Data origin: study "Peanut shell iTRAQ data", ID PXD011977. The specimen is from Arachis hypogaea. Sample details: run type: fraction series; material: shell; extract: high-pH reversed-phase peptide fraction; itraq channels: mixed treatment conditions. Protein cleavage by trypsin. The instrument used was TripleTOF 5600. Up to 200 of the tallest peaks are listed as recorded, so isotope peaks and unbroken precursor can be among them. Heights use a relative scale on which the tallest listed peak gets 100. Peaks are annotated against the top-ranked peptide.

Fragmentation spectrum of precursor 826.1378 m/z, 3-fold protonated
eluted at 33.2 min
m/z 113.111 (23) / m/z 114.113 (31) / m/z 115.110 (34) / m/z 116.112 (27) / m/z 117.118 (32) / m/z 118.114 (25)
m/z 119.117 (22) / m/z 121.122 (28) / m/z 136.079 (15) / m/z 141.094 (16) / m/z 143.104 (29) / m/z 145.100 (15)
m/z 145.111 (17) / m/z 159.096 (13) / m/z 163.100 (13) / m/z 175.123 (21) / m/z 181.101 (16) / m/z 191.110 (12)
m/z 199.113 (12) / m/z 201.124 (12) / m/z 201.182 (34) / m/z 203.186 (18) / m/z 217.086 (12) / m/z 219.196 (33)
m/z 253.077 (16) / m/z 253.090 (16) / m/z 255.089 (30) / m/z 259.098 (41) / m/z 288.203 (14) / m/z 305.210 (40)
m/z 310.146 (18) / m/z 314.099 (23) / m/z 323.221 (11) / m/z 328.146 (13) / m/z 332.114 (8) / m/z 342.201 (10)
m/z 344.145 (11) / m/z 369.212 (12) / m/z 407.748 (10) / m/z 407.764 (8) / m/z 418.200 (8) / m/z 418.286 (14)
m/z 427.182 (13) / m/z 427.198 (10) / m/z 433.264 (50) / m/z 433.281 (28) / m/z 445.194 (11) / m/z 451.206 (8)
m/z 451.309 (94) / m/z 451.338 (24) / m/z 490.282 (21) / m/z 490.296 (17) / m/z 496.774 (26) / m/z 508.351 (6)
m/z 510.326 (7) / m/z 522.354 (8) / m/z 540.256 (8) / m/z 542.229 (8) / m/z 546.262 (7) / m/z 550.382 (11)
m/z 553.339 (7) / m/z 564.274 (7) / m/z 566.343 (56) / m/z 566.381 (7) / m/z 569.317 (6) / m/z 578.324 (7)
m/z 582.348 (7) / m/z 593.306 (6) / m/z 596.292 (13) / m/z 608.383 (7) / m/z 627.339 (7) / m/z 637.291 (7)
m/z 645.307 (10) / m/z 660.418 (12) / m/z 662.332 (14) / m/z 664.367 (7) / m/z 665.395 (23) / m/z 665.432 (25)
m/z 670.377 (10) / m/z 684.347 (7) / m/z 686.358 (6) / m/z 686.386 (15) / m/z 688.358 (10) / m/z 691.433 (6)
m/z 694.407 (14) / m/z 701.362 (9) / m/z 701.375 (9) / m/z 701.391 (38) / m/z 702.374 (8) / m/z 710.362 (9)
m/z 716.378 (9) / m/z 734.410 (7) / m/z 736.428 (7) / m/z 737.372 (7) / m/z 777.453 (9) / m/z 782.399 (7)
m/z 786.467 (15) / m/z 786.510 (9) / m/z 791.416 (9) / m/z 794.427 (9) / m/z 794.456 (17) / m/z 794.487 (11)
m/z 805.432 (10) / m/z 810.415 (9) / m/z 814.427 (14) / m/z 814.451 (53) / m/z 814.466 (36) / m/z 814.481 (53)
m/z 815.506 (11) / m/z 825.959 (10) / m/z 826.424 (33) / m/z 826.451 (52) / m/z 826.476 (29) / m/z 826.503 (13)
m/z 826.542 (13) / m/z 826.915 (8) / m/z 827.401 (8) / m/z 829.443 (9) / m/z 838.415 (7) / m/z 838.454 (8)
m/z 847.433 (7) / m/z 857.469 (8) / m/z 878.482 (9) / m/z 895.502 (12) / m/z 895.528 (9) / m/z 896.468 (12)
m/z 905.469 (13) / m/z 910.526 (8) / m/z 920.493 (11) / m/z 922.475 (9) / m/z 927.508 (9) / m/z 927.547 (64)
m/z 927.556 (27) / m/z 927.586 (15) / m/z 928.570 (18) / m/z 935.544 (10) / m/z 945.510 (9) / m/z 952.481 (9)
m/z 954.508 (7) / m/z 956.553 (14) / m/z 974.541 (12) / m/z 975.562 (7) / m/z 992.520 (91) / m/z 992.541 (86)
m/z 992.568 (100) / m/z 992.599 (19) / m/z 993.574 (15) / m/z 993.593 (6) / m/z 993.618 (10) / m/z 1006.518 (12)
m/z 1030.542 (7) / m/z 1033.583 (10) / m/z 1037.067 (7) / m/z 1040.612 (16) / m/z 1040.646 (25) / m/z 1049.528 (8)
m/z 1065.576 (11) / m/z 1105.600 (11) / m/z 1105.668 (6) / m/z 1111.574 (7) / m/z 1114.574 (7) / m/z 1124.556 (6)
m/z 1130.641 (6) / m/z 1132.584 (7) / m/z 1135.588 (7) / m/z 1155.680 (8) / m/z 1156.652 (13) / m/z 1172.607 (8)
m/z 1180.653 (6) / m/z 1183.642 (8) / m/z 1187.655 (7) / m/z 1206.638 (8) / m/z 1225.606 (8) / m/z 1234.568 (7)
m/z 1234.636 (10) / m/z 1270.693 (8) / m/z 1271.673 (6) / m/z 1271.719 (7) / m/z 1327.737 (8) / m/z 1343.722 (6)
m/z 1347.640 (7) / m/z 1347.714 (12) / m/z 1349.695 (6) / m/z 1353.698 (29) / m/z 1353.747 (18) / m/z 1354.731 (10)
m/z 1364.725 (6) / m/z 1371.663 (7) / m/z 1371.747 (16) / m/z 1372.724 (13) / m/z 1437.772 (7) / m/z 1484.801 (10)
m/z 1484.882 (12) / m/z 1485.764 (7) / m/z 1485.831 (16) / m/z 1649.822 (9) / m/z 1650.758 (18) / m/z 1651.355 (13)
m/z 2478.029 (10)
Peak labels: 113.111 tag reporter, 114.113 tag reporter, 115.110 tag reporter, 116.112 tag reporter, 117.118 tag reporter, 118.114 tag reporter, 119.117 tag reporter, 121.122 tag reporter, 305.210 tag ion, 342.201 LLD internal, 344.145 LDD internal, 433.264 b1, 445.194 LDDT internal, 451.309 y1, 490.296 b2, 496.774 y6 2+, 566.343 y2, 701.391 b4, 710.362 y10-NH3 2+, 794.456 y4, 814.466 b5, 878.482 y5-NH3, 895.502 y5, 910.526 b6-NH3, 927.556 b6, 945.510 y14 2+, 974.541 y6-H2O, 992.568 y6, 993.574 y6 isotope, 1040.646 b7, 1155.680 b8, 1270.693 b9, 1353.747 b10-H2O, 1354.731 b10-NH3, 1371.747 b10, 1484.801 b11
Candidates, best first:
  [+304.2054]-QGPNILLDDTLPTEVDK[+304.2054] - 99%
PTMs: an iTRAQ 8-plex tag on the N-terminus and an iTRAQ 8-plex tag on K17
Monoisotopic mass: 2475.3682 Da
Mass error: +9.4 ppm
Explained intensity: 29%
Backbone bonds with an ion: 15 of 16
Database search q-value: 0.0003
Neutral mass: 2475.392 Da